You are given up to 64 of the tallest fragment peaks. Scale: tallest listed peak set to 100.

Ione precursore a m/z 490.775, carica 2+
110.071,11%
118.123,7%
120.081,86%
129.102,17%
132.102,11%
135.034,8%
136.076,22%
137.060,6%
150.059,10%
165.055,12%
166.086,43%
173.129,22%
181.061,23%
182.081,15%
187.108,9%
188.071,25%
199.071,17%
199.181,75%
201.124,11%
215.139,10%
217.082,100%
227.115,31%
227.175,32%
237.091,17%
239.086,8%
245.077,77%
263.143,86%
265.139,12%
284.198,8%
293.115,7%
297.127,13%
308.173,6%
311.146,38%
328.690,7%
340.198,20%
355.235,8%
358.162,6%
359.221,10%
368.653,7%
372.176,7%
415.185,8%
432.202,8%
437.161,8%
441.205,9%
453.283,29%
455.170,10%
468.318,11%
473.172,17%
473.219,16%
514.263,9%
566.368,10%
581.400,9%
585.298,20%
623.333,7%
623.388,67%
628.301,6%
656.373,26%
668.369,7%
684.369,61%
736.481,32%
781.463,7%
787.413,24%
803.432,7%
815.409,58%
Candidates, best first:
1. DELGIILAH (almost certain)
Molecular formula: C44H73N11O14 | Calculated monoisotopic mass: 979.5338 Da | Explained intensity: 26% | Species: Homo sapiens | Residues whose order the peaks leave open: D1-E2, A8-H9
Annotated peaks: 110.071 (H immonium), 217.082 (a2), 227.115 (y2), 245.077 (b2), 284.198 (internal LGI), 340.198 (y3), 358.162 (b3), 415.185 (b4), 453.283 (y4), 566.368 (y5), 623.388 (y6)
Another precursor seems to contribute: DELRAVMF/2 at m/z 490.75, with 166.086 (y1), 297.127 (y2), 514.263 (b4), 585.298 (b5), 623.333 (y5), 684.369 (b6), 815.409 (b7)

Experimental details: Sample: Homo sapiens. Recorded for this sample: material: primary tumor tissue (large intestine); clinical group: colorectal adenocarcinoma; extract: HLA class I peptides (W6/32 immunoprecipitation). Digestion protocol: none (no protease). For these measurements the instrument was Orbitrap Ascend.